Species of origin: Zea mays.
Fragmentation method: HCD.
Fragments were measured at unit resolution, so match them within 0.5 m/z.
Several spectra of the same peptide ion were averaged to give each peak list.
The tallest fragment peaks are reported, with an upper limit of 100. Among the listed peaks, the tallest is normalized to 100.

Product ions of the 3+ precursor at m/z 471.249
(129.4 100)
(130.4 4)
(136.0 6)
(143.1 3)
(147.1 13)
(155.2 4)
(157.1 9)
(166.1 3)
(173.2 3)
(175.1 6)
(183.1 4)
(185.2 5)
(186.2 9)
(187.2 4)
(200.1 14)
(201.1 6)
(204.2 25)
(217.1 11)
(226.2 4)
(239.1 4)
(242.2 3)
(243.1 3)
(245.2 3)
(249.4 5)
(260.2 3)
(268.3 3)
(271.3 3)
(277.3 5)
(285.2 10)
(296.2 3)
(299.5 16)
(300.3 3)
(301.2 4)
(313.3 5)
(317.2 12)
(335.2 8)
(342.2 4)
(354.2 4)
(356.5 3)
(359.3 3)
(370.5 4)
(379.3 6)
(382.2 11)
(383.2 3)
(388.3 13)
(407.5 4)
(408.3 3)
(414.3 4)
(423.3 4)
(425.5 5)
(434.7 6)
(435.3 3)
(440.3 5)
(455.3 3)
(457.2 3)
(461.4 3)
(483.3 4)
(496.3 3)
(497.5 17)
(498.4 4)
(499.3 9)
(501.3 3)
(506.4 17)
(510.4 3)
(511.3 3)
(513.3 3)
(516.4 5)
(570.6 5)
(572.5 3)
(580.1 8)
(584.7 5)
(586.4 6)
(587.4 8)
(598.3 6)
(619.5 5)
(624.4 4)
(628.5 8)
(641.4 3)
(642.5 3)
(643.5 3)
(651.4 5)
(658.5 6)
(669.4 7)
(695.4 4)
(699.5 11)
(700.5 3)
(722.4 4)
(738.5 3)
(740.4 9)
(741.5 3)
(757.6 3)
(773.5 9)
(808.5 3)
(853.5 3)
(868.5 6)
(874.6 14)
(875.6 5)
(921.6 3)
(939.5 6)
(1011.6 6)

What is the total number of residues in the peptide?
Its length is 14 residues.

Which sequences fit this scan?
GVPFHTDAAQALGK
Assignment confidence: 0.99

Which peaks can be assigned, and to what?
147.1	y1
157.1	b2
186.2	y2-18
204.2	y2
226.2	a3
317.2	y3
388.3	y4
497.5	y10-18^2+
499.3	y5-17
506.4	y10^2+
516.4	y5
587.4	y6
628.5	y12^2+
658.5	y7
773.5	y8
874.6	y9
875.6	y9 isotope
1011.6	y10

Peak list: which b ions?
b2.

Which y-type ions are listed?
y1, y2, y3, y4, y5, y6, y7, y8, y9, y10 and y12.

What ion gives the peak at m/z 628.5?
m/z 628.5 is assigned as y12^2+, that is, the last 12 residues (PFHTDAAQALGK), charge 2+.